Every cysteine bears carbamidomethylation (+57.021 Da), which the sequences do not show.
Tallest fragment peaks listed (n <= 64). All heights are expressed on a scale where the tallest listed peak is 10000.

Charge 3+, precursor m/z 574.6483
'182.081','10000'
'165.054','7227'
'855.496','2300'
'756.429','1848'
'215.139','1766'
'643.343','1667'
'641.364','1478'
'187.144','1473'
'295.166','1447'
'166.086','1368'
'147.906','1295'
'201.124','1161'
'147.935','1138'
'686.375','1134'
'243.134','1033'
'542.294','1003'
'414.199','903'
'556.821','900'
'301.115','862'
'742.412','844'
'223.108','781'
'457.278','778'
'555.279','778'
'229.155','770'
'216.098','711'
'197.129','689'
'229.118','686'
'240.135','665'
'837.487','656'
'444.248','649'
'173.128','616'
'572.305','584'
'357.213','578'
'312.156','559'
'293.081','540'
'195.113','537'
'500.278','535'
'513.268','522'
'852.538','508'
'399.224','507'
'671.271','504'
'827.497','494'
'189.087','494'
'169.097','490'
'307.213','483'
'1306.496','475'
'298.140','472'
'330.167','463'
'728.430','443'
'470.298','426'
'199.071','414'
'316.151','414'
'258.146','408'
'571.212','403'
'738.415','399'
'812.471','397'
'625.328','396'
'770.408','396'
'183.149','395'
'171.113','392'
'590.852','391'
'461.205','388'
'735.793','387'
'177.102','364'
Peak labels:
mz,ion
182.081,y(1)
295.166,y(2)
215.139,b(2)
457.278,b(4)
572.305,b(5)
643.343,b(6)
756.429,b(7)
855.496,b(8)
556.821,b(10)^2
197.129,b(2)-18
555.279,b(5)-17
625.328,b(6)-18
738.415,b(7)-18
837.487,b(8)-18
641.364,b(12)-17^2
187.144,a(2)
728.430,a(7)
827.497,a(8)
201.124,EV-28 internal
229.118,EV internal
240.135,KE-18 internal
243.134,EL internal
258.146,KE internal
298.140,EVS-18 internal
301.115,NDA internal
312.156,SEL-18 internal
316.151,EVS internal
330.167,SEL internal
357.213,VKE internal
399.224,DALV internal
414.199,NDAL internal
444.248,KEVS internal
470.298,LVKE internal
Call: ITKNDALVKEVSELY
Estimated probability: 99%
Formula: C77H128N18O26
Theoretical neutral mass: 1720.9247 Da
Error: -1.0 ppm
Explained intensity: 59%
Protein: SAM50-like protein gop-3 (gop-3, P46576)
Protein's organism: Caenorhabditis elegans
Cleavage: one end was not made by the enzyme

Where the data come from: Taxonomy: Caenorhabditis elegans. The sample: strain: syp-4::ha(ie29); gfp::cosa-1(meIs8); genotype: HA-tagged SYP-4, GFP-tagged COSA-1; material: meiotic nuclei from germline; time: young adult (48 hours after L1); medium: peptone-enriched nematode growth medium with E. coli OP50; treatment: bait: anti-HA antibody (SYP-4::HA); extract: anti-HA immunoprecipitation, in-gel digestion. The digest was prepared with chymotrypsin.